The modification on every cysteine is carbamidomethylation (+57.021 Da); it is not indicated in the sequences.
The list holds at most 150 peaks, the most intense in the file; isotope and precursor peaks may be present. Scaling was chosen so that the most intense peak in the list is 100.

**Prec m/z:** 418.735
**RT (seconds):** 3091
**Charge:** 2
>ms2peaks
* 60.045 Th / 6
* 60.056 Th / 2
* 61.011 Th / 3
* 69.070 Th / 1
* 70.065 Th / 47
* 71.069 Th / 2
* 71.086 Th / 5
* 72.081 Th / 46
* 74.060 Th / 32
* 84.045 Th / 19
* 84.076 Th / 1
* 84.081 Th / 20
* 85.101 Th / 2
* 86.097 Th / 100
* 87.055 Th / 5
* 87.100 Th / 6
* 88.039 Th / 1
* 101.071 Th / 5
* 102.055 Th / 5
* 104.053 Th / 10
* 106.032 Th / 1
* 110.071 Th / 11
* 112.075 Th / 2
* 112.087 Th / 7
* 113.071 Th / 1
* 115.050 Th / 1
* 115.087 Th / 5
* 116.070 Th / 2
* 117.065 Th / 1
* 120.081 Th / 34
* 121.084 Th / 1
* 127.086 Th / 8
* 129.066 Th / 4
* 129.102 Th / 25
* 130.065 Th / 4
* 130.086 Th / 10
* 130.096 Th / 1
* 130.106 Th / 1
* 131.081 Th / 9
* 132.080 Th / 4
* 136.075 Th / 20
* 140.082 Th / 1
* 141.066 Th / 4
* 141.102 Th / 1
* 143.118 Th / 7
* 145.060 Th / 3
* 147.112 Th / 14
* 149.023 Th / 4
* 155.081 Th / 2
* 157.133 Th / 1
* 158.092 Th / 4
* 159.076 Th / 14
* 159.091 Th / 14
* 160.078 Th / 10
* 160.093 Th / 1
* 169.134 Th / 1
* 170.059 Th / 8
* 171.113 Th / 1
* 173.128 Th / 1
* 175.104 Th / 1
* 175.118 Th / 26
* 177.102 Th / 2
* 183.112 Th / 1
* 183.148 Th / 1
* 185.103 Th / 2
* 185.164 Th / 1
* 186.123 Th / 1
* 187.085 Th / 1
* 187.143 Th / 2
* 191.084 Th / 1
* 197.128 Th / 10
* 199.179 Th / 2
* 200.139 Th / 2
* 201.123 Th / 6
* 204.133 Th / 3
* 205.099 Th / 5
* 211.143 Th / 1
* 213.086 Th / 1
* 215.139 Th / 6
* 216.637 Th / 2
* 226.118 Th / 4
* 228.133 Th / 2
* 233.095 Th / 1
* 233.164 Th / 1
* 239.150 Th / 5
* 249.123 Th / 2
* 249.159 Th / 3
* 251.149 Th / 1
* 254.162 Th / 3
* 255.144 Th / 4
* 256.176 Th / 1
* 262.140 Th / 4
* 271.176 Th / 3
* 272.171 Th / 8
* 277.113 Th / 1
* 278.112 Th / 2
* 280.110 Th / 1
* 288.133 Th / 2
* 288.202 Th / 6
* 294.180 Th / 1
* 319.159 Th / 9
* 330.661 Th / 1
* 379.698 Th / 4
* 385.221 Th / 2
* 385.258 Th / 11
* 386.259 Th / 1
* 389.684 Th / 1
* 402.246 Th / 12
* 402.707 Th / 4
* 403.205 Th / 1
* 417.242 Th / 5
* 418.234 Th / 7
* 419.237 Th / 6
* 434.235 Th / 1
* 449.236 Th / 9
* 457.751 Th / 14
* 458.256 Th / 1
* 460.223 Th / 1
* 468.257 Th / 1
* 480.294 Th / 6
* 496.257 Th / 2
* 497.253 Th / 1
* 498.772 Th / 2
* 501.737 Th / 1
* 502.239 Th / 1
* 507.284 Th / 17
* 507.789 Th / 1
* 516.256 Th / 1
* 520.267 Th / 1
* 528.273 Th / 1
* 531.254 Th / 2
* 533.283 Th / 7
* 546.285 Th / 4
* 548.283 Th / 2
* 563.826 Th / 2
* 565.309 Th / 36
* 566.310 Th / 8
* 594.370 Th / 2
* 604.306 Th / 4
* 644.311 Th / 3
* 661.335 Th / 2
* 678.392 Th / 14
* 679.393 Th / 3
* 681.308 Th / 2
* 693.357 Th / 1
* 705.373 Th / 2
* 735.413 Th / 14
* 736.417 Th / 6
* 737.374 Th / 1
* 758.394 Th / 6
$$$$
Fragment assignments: 175.118 y1 +R, 288.202 y2 +L, 402.246 y3 +N, 565.309 y4 +Y, 678.392 y5 +L, 735.413 y6 +G, 159.076 b2 +TG, 158.092 y1-NH3, 271.176 y2-NH3, 385.221 y3-NH3, 548.283 y4-NH3, 141.066 b2-H2O, 531.254 b5-H2O, 74.060 a1, 131.081 a2, 86.097 immonium L/I, 87.055 immonium N, 112.087 immonium R-NH3, 136.075 immonium Y, 87.100 immonium L/I 13C, 566.310 y4 13C, 679.393 y5 13C, 736.417 y6 13C
Best match: TGLYNLR
Certainty: 0.99
Elemental formula: C37H61N11O11 | Calculated monoisotopic mass: 835.4552 Da | Explained intensity: 36% | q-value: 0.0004 | Order not fixed by the main ion series: none

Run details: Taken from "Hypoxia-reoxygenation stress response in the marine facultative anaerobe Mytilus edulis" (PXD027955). Species: Mytilus edulis. enzyme=trypsin. Source instrument: Q Exactive.